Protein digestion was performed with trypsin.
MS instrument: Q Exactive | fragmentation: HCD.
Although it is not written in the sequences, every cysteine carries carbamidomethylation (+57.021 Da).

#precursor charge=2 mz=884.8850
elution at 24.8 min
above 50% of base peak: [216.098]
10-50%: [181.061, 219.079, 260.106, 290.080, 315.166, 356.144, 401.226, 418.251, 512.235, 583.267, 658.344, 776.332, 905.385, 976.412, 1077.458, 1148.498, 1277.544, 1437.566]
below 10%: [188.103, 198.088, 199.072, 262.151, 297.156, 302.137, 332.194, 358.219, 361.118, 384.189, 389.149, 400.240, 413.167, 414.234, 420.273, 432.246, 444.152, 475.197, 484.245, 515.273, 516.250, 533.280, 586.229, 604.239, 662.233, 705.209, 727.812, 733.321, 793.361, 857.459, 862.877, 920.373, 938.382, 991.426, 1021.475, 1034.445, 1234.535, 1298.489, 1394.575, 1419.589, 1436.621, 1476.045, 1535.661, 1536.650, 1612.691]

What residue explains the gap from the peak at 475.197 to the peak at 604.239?
The peaks are 129.042 apart, matching glutamate (E) with residue mass 129.043.

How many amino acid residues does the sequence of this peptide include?
Its length is 15 residues.

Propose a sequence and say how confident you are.
SQVCEATAEMEDSRR (confidence 99%)

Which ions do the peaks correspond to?
188.10 a2+; 198.09 b2-H2O+; 199.07 b2-NH3+; 216.10 b2+; 260.11 internal-VC; 290.08 internal-CE; 297.16 b3-H2O+; 302.14 internal-EAT; 315.17 b3+; 361.12 internal-CEA; 389.15 internal-VCE; 400.24 y3-H2O+; 401.23 y3-NH3+; 418.25 y3+; 475.20 b4+; 515.27 y4-H2O+; 516.25 y4-NH3+; 533.28 y4+; 583.27 y10++; 586.23 b5-H2O+; 604.24 b5+; 776.33 b7+; 793.36 y6+; 905.39 y7-NH3+; 976.41 b9+; 1077.46 y9-NH3+; 1148.50 y10-NH3+; 1277.54 y11-NH3+; 1437.57 y12-NH3+; 1535.66 y13-H2O+; 1536.65 y13-NH3+

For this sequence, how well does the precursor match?
The error is +2.2 ppm, given a calculated m/z of 884.8831.

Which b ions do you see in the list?
b2, b3, b4, b5, b7 and b9.

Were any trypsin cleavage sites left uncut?
Yes, 1: after R14.

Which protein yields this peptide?
Paraflagellar rod component par4 (LMXM_05_0040, E9AKA8), residues 158 to 172.